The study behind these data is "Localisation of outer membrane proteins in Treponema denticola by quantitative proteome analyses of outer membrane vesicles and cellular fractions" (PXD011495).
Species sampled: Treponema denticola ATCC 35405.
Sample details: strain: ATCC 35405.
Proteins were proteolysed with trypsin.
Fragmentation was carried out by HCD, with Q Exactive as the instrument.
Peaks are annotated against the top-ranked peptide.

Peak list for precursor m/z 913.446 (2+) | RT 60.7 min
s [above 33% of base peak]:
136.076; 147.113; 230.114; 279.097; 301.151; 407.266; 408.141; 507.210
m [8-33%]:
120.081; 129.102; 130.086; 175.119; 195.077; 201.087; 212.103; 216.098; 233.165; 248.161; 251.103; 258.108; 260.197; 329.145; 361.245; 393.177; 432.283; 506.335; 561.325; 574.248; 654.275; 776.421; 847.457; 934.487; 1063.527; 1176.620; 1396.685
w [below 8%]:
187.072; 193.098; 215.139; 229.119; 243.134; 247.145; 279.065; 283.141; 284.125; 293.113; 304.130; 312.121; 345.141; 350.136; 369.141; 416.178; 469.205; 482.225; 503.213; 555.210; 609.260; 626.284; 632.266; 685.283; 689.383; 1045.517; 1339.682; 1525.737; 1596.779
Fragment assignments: 230.114 = b2, 147.113 = y1, 301.151 = b3, 136.076 = imm. Y, 934.487 = y9, 129.102 = y1-H2O, 1063.527 = y10, 1176.620 = y11, 432.283 = y4, 258.108 = int(QE), 248.161 = y2, 776.421 = y7, 561.325 = y5, 201.087 = int(AE), 1396.685 = y13, 361.245 = y3, 847.457 = y8, 130.086 = y1-NH3, 216.098 = int(SQ), 212.103 = b2-H2O, 329.145 = int(QAE), 1596.779 = y15, 215.139 = int(LT), 187.072 = int(EG), 416.178 = int(ASQE), 632.266 = b6-H2O, 243.134 = int(LE), 284.125 = b3-NH3, 345.141 = int(SQE), 469.205 = b5-H2O, 689.383 = y6, 283.141 = b3-H2O, 1525.737 = y14, 350.136 = int(EGY), 1045.517 = y10-H2O, 1339.682 = y12
Interpretation: TQAEGYLESASQEALTK, probability 0.99
Intensity explained: 57% | Bond coverage: 15 of 16 | Source protein: Uncharacterized protein (TDE_1030, Q73NX2) | Order taken from the database: T1-Q2